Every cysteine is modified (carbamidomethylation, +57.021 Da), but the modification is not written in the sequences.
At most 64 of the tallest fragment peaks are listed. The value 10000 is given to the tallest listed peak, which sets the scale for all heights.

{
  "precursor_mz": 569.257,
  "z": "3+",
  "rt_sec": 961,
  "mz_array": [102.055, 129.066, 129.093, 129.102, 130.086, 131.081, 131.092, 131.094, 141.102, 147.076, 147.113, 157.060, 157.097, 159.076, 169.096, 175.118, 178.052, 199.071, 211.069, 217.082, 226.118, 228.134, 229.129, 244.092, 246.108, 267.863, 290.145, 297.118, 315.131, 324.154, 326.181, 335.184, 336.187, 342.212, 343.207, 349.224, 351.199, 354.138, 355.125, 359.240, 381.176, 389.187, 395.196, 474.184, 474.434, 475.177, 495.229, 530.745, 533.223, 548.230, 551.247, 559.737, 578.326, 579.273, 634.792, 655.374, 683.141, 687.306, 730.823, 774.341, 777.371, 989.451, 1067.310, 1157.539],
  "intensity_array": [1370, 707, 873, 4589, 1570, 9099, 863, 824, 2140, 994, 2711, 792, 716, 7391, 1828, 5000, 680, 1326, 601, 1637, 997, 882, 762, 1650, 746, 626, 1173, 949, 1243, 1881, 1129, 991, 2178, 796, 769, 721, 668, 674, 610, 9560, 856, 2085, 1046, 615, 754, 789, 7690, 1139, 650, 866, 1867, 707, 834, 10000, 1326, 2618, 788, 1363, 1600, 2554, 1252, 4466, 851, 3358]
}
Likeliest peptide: SASSSEPAPDTKEEDR
Confidence in the match: secure
Competing matches: nothing close
PTMs: none
Intensity explained: 57%
Bonds covered: 10 of 15
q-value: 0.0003
Residues the ladder does not order: S1-A2, S5-E6, P9-D10, T11-K12
Peaks accounted for: y10²⁺ 579.273 | a2 131.081 | y8²⁺ 495.229 | b2 159.076 | y1 175.118 | y8 989.451 | y10 1157.539 | y14²⁺ 774.341 | internal-PA-CO 141.102 | y6²⁺ 389.187 | internal-PA 169.096 | internal-SE 217.082 | y13²⁺ 730.823 | immonium E 102.055 | y12²⁺ 687.306 | internal-SE-H2O 199.071 | y11-H2O²⁺ 634.792 | y6 777.371 | b4-H2O 315.131 | y2 290.145 | y9²⁺ 530.745 | y4 548.230 | internal-PAPD 381.176 | b3 246.108

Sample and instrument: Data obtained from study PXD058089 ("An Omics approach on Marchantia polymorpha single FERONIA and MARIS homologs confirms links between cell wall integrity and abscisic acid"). The analysed material came from Marchantia polymorpha. Thalli with rhizoids ground, urea/DTT extraction, chloroform-methanol precipitation, trypsin digest; pooled library SCX StageTip fractionation; EASY-nLC 1200 C18 nanoLC, Q Exactive Plus, data-dependent Top15 HCD. Recorded for this sample: run type: fraction series; material: thallus with rhizoids; pooled conditions: Tak-1, Tak-2, Mpfer-1, Mpmri-1; extract: strong cation exchange fractionation; fraction: SCX fraction 5. Peptides were produced with trypsin as the protease. The instrument in this experiment was Q Exactive Plus; ions were fragmented by HCD.